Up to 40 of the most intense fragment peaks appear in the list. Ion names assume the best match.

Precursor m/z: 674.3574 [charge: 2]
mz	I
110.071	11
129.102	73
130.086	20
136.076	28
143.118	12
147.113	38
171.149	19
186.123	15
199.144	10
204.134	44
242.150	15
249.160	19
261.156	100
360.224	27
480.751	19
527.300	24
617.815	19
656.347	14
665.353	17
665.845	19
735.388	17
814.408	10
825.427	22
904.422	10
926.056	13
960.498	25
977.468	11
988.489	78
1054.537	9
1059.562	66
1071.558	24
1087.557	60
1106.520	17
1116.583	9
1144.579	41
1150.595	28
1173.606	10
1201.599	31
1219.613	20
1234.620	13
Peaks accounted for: [(129.102, "y1-H2O"), (130.086, "y1-NH3"), (136.076, "Imm-Y"), (147.113, "y1"), (186.123, "y2-H2O"), (204.134, "y2"), (249.160, "a2"), (261.156, "y3"), (360.224, "y4"), (617.815, "y11++"), (665.353, "precursor-H2O++"), (665.845, "precursor-NH3++"), (814.408, "y8"), (825.427, "b7"), (960.498, "a8"), (988.489, "b8"), (1054.537, "y10-NH3"), (1059.562, "a9"), (1071.558, "y10"), (1087.557, "b9"), (1116.583, "a10"), (1144.579, "b10"), (1173.606, "a11"), (1201.599, "b11"), (1234.620, "y11")]
Match: IYTRFSGYVGGK (prob. 99%)
Modified residues: none | Elemental formula: C63H94N16O17 | Monoisotopic mass: 1346.6983 Da | Mass error: +1.5 ppm | Matched intensity: 77% | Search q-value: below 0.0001 | From protein: Large ribosomal subunit protein uL13 (rplM, B2URH4) | Location: 73-84 | Taxon: Akkermansia muciniphila | Precursor neutral mass: 1346.700 Da | Residues the ladder does not order: T3-R4, F5-G7

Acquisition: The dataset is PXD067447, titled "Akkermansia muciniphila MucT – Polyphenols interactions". Organism(s): Akkermansia muciniphila ATCC BAA-835. Conditions of this sample: strain: MucT (ATCC BAA-835); material: cells; medium: basal medium; treatment: vehicle control; time: 21 h. Peptides were generated by digestion with trypsin. Acquisition: HCD on Orbitrap Exploris 480.